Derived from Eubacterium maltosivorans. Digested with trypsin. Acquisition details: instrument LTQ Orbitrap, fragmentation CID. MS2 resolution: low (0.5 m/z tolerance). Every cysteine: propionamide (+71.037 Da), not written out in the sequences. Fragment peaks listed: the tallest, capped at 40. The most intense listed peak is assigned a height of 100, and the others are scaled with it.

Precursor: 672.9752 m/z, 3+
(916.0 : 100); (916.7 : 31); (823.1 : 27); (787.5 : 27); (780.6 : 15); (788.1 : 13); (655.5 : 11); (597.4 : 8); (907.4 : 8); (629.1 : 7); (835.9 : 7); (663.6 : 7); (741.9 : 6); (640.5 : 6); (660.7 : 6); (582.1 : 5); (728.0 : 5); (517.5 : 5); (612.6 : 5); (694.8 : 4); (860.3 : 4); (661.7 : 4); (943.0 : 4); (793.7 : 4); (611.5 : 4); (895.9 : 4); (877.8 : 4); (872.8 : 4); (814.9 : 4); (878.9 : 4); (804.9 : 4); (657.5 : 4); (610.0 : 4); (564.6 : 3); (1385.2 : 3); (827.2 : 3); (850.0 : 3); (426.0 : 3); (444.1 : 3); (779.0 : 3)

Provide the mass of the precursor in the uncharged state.
A neutral mass of 2015.904 Da follows from (m/z − 1.00728) × 3.

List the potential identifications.
SVDAAWMEHIDNMEQLK (confident)

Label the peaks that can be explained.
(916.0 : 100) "y15++"; (916.7 : 31) "unknown"; (823.1 : 27) "y13++"; (787.5 : 27) "y12++"; (780.6 : 15) "unknown"; (788.1 : 13) "unknown"; (655.5 : 11) "unknown"; (597.4 : 8) "unknown"; (907.4 : 8) "y15-NH3++ or y15-H2O++"; (629.1 : 7) "y10++"; (835.9 : 7) "unknown"; (663.6 : 7) "unknown"; (741.9 : 6) "b13-H2O++"; (640.5 : 6) "unknown"; (660.7 : 6) "unknown"; (582.1 : 5) "unknown"; (728.0 : 5) "unknown"; (517.5 : 5) "unknown"; (612.6 : 5) "unknown"; (694.8 : 4) "unknown"; (860.3 : 4) "y7-NH3"; (661.7 : 4) "unknown"; (943.0 : 4) "unknown"; (793.7 : 4) "unknown"; (611.5 : 4) "unknown"; (895.9 : 4) "unknown"; (877.8 : 4) "unknown"; (872.8 : 4) "unknown"; (814.9 : 4) "unknown"; (878.9 : 4) "unknown"; (804.9 : 4) "unknown"; (657.5 : 4) "unknown"; (610.0 : 4) "unknown"; (564.6 : 3) "y9++"; (1385.2 : 3) "unknown"; (827.2 : 3) "unknown"; (850.0 : 3) "unknown"; (426.0 : 3) "unknown"; (444.1 : 3) "b5"; (779.0 : 3) "unknown"